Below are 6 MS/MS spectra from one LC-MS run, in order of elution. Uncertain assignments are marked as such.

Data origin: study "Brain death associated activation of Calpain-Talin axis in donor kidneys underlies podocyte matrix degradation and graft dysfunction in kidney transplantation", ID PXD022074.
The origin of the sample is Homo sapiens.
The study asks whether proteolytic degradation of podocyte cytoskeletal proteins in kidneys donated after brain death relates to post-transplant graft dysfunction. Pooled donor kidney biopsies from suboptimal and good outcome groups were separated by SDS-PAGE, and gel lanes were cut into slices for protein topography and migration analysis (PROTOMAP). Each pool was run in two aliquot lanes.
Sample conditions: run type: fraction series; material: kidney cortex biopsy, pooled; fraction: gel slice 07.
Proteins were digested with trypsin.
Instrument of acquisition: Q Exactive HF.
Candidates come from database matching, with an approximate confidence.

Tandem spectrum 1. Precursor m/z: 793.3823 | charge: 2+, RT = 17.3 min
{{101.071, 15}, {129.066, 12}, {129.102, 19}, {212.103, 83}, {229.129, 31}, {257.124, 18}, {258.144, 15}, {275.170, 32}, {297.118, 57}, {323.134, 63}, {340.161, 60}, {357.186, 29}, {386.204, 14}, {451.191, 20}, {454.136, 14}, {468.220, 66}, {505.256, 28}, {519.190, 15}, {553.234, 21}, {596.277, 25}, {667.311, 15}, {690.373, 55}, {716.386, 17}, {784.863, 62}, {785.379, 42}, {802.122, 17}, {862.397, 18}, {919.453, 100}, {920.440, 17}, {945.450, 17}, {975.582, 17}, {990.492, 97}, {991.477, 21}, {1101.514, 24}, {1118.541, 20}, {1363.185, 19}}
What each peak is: 275.170 is y2+ +QK, 505.256 is y4+ +TE, 690.373 is y6+ +GK, 919.453 is y9+ +GGD, 990.492 is y10+ +A, 1118.541 is y11+ +Q, 212.103 is b2+ +[Delta:H(2)C(2)]-QG, 340.161 is b3+ +Q, 468.220 is b4+ +Q, 596.277 is b5+ +Q, 667.311 is b6+ +A, 129.102 is y1-H2O+, 258.144 is y2-NH3+, 386.204 is y3-H2O+, 1101.514 is y11-NH3+, 323.134 is b3-NH3+, 451.191 is b4-NH3+, 784.863 is precursor-NH3++, 129.066 is int(AG), 229.129 is int(QQ-CO), 257.124 is int(QQ), 101.071 is Q immonium
Candidate: [Delta:H(2)C(2)]-QGQQQAGGDGKTEQK, fairly confident, 90%
From protein: Isoform 2 of Heterogeneous nuclear ribonucleoprotein U (HNRNPU, Q00839-2)

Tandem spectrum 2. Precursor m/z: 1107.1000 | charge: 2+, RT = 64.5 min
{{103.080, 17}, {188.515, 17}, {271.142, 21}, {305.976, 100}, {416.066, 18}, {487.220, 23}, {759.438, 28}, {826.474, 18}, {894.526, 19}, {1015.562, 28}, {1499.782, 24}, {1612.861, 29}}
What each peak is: 759.438 is y7+, 1015.562 is y9+ +QQ, 271.142 is b3+ +AQA, 487.220 is b5+ +SE, 826.474 is b8+ +ILL
Candidate: AQASEILLEELQQGLSQAKR with an M+1 precursor, fairly confident, 90%
From protein: Rab GTPase-binding effector protein 1 (RABEP1, Q15276)

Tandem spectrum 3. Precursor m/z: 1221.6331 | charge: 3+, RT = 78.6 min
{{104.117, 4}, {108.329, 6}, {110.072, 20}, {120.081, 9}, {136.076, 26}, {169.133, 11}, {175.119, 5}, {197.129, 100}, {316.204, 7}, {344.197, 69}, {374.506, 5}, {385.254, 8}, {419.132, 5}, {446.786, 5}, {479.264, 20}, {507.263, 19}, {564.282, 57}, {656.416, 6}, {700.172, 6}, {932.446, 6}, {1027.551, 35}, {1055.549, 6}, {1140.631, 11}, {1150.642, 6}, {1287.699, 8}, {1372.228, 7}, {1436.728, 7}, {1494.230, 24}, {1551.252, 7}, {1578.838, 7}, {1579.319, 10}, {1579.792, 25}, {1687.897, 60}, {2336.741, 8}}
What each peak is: 175.119 is y1+ +R, 385.254 is y3+ +PL, 656.416 is y6+ +SAL, 1027.551 is y10+, 1140.631 is y11+ +I, 1287.699 is y12+ +F, 1687.897 is y16+, 1578.838 is y29++, 197.129 is b2+ +[Delta:H(2)C(2)]-LG, 344.197 is b3+ +F, 507.263 is b4+ +Y, 564.282 is b5+ +G, 169.133 is a2+, 316.204 is a3+, 479.264 is a4+, 110.072 is H immonium, 120.081 is F immonium, 136.076 is Y immonium
Candidate: [Delta:H(2)C(2)]-LGFYGLDESDLDKVFHLPTTTFIGGQESALPLR, tentative, 40%; alternatively another sequence or form, tentative, 60%

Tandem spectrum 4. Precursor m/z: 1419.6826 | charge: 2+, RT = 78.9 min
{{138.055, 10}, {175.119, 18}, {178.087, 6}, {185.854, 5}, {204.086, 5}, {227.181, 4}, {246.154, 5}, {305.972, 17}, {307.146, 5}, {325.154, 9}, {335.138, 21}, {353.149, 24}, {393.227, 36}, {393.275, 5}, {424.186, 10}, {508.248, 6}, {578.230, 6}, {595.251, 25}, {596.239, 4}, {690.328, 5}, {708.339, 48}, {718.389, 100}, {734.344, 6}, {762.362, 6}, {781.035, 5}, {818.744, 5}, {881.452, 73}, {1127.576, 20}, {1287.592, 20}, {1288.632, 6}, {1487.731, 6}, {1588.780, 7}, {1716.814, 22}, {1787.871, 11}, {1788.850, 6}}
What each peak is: 175.119 is y1+ +R, 246.154 is y2+ +A, 393.227 is y3+ +F, 508.248 is y4+ +D, 718.389 is y6+ +PL, 881.452 is y7+ +Y, 1127.576 is y9+ +FV, 1487.731 is y12+ +SLC[Carbamidomethyl], 1588.780 is y13+ +T, 1716.814 is y15+ +GA, 1787.871 is y16+ +A, 353.149 is b2+ +[Acetyl]-YF, 424.186 is b3+ +A, 595.251 is b5+ +GN, 708.339 is b6+ +L, 335.138 is b2-H2O+, 578.230 is b5-NH3+, 690.328 is b6-H2O+, 178.087 is a1+, 325.154 is a2+
Candidate: [Acetyl]-YFAGNLASGGAAGATSLC[Carbamidomethyl]FVYPLDFAR, fairly confident, 85%; alternatively another sequence or form, doubtful, 15%

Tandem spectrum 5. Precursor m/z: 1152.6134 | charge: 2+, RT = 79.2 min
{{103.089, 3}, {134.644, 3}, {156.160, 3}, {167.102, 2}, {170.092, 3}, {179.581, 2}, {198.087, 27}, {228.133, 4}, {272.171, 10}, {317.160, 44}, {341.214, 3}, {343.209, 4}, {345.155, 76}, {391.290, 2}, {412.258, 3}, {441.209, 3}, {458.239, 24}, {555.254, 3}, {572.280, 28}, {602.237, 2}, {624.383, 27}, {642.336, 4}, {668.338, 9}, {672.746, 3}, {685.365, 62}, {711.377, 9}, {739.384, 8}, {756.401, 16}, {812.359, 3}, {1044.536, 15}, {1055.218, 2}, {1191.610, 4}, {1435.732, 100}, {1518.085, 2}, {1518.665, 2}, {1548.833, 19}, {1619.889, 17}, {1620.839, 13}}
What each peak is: 272.171 is y2+ +PR, 343.209 is y3+ +A, 624.383 is y6+ +PLA, 1044.536 is y10+, 1191.610 is y11+ +F, 1435.732 is y13+ +PF, 1548.833 is y14+ +L, 198.087 is b2+ +[Delta:H(2)C(2)]-NG, 345.155 is b3+ +F, 458.239 is b4+ +L, 572.280 is b5+ +N, 685.365 is b6+ +L, 756.401 is b7+ +A, 441.209 is b4-NH3+, 555.254 is b5-NH3+, 668.338 is b6-NH3+, 739.384 is b7-NH3+, 170.092 is a2+, 317.160 is a3+, 228.133 is int(LN)
Candidate: [Delta:H(2)C(2)]-NGFLNLALPFFGFSEPLAAPR, leaning, 80%; alternatively another sequence or form, doubtful, 20%

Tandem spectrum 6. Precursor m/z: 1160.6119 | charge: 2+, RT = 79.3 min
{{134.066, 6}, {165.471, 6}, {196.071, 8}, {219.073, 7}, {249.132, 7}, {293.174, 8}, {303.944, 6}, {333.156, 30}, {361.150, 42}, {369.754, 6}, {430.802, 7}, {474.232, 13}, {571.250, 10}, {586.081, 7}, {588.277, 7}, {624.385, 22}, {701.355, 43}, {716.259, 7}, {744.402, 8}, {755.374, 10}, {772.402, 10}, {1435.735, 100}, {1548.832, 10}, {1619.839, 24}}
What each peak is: 624.385 is y6+, 1435.735 is y13+, 1548.832 is y14+ +L, 1619.839 is y15+ +A, 361.150 is b3+ +[Acetyl]-NGF, 474.232 is b4+ +L, 588.277 is b5+ +N, 701.355 is b6+ +L, 772.402 is b7+ +A, 196.071 is b2-H2O+, 571.250 is b5-NH3+, 755.374 is b7-NH3+, 333.156 is a3+, 744.402 is a7+
Candidate: [Acetyl]-NGFLNLALPFFGFSEPLAAPR, doubtful, 35%; alternatively another sequence or form, leaning, 65%